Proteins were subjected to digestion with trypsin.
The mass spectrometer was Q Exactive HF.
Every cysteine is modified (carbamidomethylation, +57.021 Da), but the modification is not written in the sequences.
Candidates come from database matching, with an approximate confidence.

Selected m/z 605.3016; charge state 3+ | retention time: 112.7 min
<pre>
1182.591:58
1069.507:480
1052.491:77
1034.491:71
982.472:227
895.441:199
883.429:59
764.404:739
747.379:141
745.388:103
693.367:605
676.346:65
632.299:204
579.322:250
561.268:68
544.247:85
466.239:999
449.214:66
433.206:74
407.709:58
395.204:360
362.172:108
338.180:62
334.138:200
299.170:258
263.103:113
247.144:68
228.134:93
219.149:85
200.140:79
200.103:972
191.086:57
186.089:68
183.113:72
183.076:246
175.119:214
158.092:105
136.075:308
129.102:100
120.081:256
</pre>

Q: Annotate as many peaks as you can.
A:
- y(1), 175.119
- y(2), 338.180
- y(3), 395.204
- y(4), 466.239
- y(5), 579.322
- y(6), 693.367
- y(7), 764.404
- y(8), 895.441
- y(9), 982.472
- y(10), 1069.507
- y(11), 1182.591
- b(2), 200.103
- b(3), 299.170
- b(5), 561.268
- b(6), 632.299
- b(7), 745.388
- y(1)-NH3, 158.092
- y(4)-NH3, 449.214
- y(6)-NH3, 676.346
- y(7)-NH3, 747.379
- y(10)-NH3, 1052.491
- b(2)-NH3, 183.076
- internal AN, 186.089
- internal QV-CO, 200.140
- internal VF-CO, 219.149
- internal QV, 228.134
- internal VF, 247.144
- internal FD, 263.103
- internal FDA, 334.138
- internal VFD, 362.172
- internal VFDA, 433.206
- imm(F), 120.081
- imm(Y), 136.075

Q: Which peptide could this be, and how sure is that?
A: AQVFDALSSMANIAGYR
Reliability: confident, 99%
Could also be: none

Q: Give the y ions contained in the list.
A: y1, y2, y3, y4, y5, y6, y7, y8, y9, y10 and y11.

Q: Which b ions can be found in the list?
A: b2, b3, b5, b6 and b7.

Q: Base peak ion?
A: Assignment for m/z 466.239: y(4), i.e. the last 4 residues (AGYR), charge 1+.

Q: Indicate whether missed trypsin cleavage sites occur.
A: Missed cleavages: none.